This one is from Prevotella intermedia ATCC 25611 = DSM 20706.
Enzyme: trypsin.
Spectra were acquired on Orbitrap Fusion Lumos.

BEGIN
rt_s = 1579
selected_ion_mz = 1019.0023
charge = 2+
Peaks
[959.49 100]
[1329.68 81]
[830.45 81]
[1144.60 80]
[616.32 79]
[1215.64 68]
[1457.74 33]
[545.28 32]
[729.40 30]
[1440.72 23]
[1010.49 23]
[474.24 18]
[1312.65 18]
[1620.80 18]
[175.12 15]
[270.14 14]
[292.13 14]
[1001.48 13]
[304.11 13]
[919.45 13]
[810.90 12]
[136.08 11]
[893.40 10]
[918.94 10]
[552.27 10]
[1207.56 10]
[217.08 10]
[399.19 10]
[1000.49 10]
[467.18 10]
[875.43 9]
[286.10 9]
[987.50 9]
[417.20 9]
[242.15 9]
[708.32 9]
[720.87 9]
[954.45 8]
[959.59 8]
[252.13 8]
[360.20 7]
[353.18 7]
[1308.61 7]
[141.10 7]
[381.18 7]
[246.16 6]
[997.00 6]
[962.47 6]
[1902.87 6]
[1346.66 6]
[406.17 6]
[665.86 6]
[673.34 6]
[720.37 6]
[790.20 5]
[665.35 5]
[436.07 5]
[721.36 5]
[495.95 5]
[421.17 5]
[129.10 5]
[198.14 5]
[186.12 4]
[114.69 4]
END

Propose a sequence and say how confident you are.
LSSEYQNAK[Carbamidomethyl]ETIAANNAR
ID confidence: strong

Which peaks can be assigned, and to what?
imm Y 136.08 | y1+ 175.12 | internal SE 217.08 | y2+ 246.16 | b3-H2O+ 270.14 | internal SSE-H2O 286.10 | internal YQ 292.13 | internal SSE 304.11 | y3+ 360.20 | b4-H2O+ 399.19 | internal YQN 406.17 | b4+ 417.20 | internal EYQ 421.17 | internal SSEY 467.18 | y4+ 474.24 | y5+ 545.28 | y6+ 616.32 | y12++ 665.35 | y12++ M+1 665.86 | b6+ 708.32 | y13-H2O++ 720.37 | y13-NH3++ 720.87 | y7+ 729.40 | y14++ 810.90 | y8+ 830.45 | y15++ 875.43 | b8+ 893.40 | y16++ 918.94 | y16++ M+1 919.45 | y9+ 959.49 | y17++ 962.47 | precursor-NH3++ 1010.49 | y10+ 1144.60 | b10+ 1207.56 | y11+ 1215.64 | b11+ 1308.61 | y12-NH3+ 1312.65 | y12+ 1329.68 | y13-NH3+ 1440.72 | y13+ 1457.74 | y14+ 1620.80